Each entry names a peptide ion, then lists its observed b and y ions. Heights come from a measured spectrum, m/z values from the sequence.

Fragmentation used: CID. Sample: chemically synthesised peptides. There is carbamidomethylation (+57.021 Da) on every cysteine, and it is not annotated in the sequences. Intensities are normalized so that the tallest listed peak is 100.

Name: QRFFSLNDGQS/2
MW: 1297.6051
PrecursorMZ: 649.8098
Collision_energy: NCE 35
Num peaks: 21
234.11 3 y2
285.17 16 b2
291.13 6 y3
390.21 1 b6 2+
406.16 6 y4
432.24 9 b3
504.75 10 b8 2+
520.20 25 y5
533.26 22 b9 2+
579.30 67 b4
585.78 3 y10 2+
597.29 100 b10 2+
633.28 25 y6
666.34 13 b5
720.32 24 y7
779.42 39 b6
867.38 4 y8
893.46 21 b7
1008.49 22 b8
1014.45 13 y9
1065.51 10 b9

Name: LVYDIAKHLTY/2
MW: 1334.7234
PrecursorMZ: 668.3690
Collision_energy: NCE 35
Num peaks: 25
213.16 26 b2
283.13 37 y2
331.19 8 y5 2+
376.22 7 b3
396.21 14 y3
423.25 10 y7 2+
470.77 13 b8 2+
480.76 19 y8 2+
491.25 36 b4
527.31 34 b9 2+
533.27 32 y4
562.29 100 y9 2+
577.83 70 b10 2+
604.33 24 b5
611.83 25 y10 2+
661.37 24 y5
675.37 12 b6
732.40 71 y6
803.47 5 b7
845.49 33 y7
940.53 7 b8
960.51 31 y8
1053.61 51 b9
1123.58 53 y9
1154.66 2 b10

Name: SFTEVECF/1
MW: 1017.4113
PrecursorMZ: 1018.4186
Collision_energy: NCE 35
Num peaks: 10
326.12 7 y2
336.16 4 b3
455.16 20 y3
465.20 12 b4
554.23 20 y4
564.27 27 b5
683.27 14 y5
693.31 58 b6
784.32 39 y6
853.34 100 b7

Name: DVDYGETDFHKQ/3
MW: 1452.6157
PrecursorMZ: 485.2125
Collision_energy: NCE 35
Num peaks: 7
215.10 7 b2
330.13 2 b3
388.19 2 y6 2+
452.71 2 y7 2+
562.75 7 y9 2+
620.27 100 y10 2+
654.28 2 b11 2+

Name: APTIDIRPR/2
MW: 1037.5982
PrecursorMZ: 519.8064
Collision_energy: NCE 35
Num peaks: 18
169.10 2 b2
175.12 3 y1
270.14 5 b3
271.18 21 y4 2+
272.17 8 y2
328.70 2 y5 2+
383.23 2 b4
385.24 13 y6 2+
428.27 4 y3
435.76 10 y7 2+
484.29 21 y8 2+
498.26 75 b5
541.36 100 y4
656.38 9 y5
767.44 7 b7
769.47 5 y6
864.49 3 b8
870.52 4 y7

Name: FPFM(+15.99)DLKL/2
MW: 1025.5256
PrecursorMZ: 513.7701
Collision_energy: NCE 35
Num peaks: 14
245.13 17 b2
260.20 15 y2
373.28 82 y3
392.20 26 b3
440.24 66 y7 2+
448.22 50 b7 2+
488.31 8 y4
539.23 7 b4
635.34 7 y5
654.26 100 b5
767.34 49 b6
782.41 40 y6
879.46 12 y7
895.44 47 b7

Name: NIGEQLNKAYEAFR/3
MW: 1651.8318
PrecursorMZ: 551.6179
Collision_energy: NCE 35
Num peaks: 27
175.12 3 y1
322.19 11 y2
343.17 11 y5 2+
378.69 2 y6 2+
393.22 35 y3
414.20 2 b4
442.73 65 y7 2+
449.24 11 b8 2+
484.76 19 b9 2+
499.76 18 y8 2+
522.27 68 y4
542.26 12 b5
556.30 2 y9 2+
566.29 7 b10 2+
620.33 2 y10 2+
630.81 5 b11 2+
655.34 17 b6
666.33 4 b12 2+
684.85 2 y11 2+
685.33 100 y5
713.36 5 y12 2+
739.87 2 b13 2+
756.37 35 y6
769.38 2 b7
884.46 25 y7
897.48 4 b8
968.52 7 b9

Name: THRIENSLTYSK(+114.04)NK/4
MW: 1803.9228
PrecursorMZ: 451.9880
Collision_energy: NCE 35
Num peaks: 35
147.11 3 y1
239.11 4 b2
251.13 1 b6 3+
261.16 20 y2
280.14 3 b7 3+
285.48 1 y6 3+
295.67 12 y4 2+
317.84 1 b8 3+
319.17 2 b5 2+
352.19 17 y8 3+
376.20 5 b6 2+
377.20 20 y5 2+
395.21 1 b3
405.88 3 b10 3+
419.71 20 b7 2+
427.72 9 y6 2+
433.22 70 y10 3+
434.89 13 b11 3+
470.91 2 y11 3+
476.25 50 b8 2+
484.26 2 y7 2+
503.29 26 y3
515.60 9 b12 3+
522.95 2 y12 3+
526.78 100 b9 2+
527.78 15 y8 2+
553.61 3 b13 3+
568.63 3 y13 3+
584.80 2 y9 2+
590.33 45 y4
608.31 25 b10 2+
637.34 2 b5
651.83 7 b11 2+
753.39 14 y5
854.44 2 y6

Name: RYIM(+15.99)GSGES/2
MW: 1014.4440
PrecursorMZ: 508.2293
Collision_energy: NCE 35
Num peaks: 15
235.09 1 y2
292.11 5 y3
320.17 3 b2
379.15 3 y4
391.19 3 b7 2+
433.26 17 b3
436.17 14 y5
455.71 100 b8 2+
580.29 18 b4
583.20 12 y6
637.31 5 b5
696.29 3 y7
724.34 21 b6
781.37 10 b7
910.41 26 b8

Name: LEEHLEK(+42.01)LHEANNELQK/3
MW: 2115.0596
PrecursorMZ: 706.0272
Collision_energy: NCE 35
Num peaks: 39
243.13 12 b2
259.15 2 y4 2+
275.17 4 y2
311.66 1 b5 2+
372.18 3 b3
373.20 2 y6 2+
376.18 2 b6 2+
388.26 12 y3
461.24 3 b7 2+
509.24 14 b4
517.30 5 y4
541.76 30 y9 2+
586.31 41 b9 2+
598.31 7 y10 2+
622.32 31 b5
631.34 8 y5
650.83 46 b10 2+
683.36 26 y11 2+
743.37 14 b12 2+
745.38 14 y6
747.88 75 y12 2+
751.36 13 b6
800.39 26 b13 2+
804.42 100 y13 2+
816.42 39 y7
864.91 52 b14 2+
872.95 74 y14 2+
921.47 71 b7
937.47 75 y15 2+
945.46 48 y8
985.48 54 b16 2+
1002.00 4 y16 2+
1034.55 26 b8
1082.52 13 y9
1171.61 3 b9
1195.61 2 y10
1300.65 2 b10
1371.69 1 b11
1494.75 1 y12